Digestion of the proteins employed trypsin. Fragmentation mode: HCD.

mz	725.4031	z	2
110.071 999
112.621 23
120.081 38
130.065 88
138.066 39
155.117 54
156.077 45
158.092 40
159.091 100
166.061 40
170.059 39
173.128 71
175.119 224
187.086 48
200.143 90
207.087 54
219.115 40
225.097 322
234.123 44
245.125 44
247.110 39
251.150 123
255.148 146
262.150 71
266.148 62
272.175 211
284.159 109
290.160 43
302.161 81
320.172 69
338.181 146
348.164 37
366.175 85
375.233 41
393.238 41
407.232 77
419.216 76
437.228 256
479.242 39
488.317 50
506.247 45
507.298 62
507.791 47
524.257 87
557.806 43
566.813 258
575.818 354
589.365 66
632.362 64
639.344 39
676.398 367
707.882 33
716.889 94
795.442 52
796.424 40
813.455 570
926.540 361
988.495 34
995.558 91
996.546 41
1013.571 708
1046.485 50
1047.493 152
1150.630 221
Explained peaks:
- 110.071: imm(H)
- 158.092: y1-NH3
- 159.091: imm(W)
- 175.119: y1
- 207.087: internal HS-H2O
- 225.097: internal HS
- 245.125: y2-NH3
- 251.150: internal LH
- 262.150: y2
- 272.175: a2
- 320.172: internal LHS-H2O
- 338.181: internal LHS
- 375.233: y3
- 407.232: y7²⁺
- 419.216: b3-H2O
- 437.228: b3
- 488.317: y4
- 506.247: b4-H2O
- 524.257: b4
- 566.813: y10-H2O²⁺
- 575.818: y10²⁺
- 589.365: y5
- 632.362: y11²⁺
- 676.398: y6
- 716.889: precursor-NH3²⁺
- 795.442: y7-H2O
- 796.424: y7-NH3
- 813.455: y7
- 926.540: y8
- 995.558: y9-H2O
- 996.546: y9-NH3
- 1013.571: y9
- 1150.630: y10
Match: WLHSLHSTLLSR (confidence 99%)
PTMs: none
Molecular formula: C66H104N20O17
Theoretical neutral mass: 1448.7888 Da
Share of listed intensity explained: 78%
Cleavages seen: 11 of 11
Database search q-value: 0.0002
Observed mass: 1448.792 Da
Residues whose order the peaks leave open: none